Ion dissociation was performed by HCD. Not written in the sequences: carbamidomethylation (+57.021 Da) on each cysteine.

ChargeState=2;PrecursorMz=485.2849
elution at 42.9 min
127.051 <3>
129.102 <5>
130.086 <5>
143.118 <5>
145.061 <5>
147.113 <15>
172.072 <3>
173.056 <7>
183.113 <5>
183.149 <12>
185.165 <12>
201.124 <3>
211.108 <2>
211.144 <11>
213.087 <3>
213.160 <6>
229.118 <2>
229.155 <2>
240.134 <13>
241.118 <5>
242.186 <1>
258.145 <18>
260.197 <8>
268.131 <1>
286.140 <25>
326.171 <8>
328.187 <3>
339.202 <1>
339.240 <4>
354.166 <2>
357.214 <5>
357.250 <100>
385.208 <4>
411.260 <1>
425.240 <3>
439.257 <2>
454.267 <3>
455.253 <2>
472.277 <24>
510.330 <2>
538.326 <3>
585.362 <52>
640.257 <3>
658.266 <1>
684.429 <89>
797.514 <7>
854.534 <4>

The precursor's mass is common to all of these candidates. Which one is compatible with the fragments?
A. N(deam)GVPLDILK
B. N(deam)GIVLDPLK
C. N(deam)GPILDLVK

B. Matched b and y ions: 5 for A, 11 for B and 4 for C.

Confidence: secure
Explained peaks: y1-H2O+ = 129.102, y1-NH3+ = 130.086, a2+ = 145.061, y1+ = 147.113, b2+ = 173.056, int PL-CO = 183.149, int IV-CO = 185.165, int LD-CO = 201.124, int PL = 211.144, int DP = 213.087, int IV = 213.160, int LD = 229.118, y2-H2O+ = 242.186, a3+ = 258.145, y2+ = 260.197, b3-H2O+ = 268.131, b3+ = 286.140, int LDP = 326.171, int VLD = 328.187, y3-H2O+ = 339.240, a4+ = 357.214, y3+ = 357.250, b4+ = 385.208, int VLDP = 425.240, int LDPL = 439.257, y4-H2O+ = 454.267, y4-NH3+ = 455.253, y4+ = 472.277, y5+ = 585.362, y6+ = 684.429, y7+ = 797.514, y8+ = 854.534